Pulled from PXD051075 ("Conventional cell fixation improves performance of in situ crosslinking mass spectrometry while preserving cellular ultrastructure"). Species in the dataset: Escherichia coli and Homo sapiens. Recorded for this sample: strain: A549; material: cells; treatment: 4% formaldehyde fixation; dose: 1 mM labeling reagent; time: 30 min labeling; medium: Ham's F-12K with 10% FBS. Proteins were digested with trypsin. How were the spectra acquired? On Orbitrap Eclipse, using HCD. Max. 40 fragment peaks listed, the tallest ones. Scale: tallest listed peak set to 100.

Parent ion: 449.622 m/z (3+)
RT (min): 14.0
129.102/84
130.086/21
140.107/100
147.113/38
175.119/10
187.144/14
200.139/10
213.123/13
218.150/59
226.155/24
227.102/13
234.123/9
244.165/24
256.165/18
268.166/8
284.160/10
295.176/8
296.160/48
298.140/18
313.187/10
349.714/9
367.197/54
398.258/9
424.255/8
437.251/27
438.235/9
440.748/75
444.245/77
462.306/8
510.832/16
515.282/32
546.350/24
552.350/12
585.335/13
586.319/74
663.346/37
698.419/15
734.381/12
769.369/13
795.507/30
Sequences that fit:
1) AK[Propionyl]APKPKAAK[Propionyl]PK, 45%
2) AK[Propionyl]APKPK[Propionyl]AAKPK, 40%
The doubt is over which residue is modified.
Taxon: Homo sapiens
Peaks accounted for, assuming the first: 129.102 y1-H2O, 147.113 y1, 795.507 y7, 226.155 y2-H2O, 244.165 y2, 546.350 y10++, 130.086 y1-NH3, 256.165 b2, 510.832 y9++, 552.350 b5, 398.258 y7++, 424.255 b4, 462.306 y8++, 268.166 b5-NH3++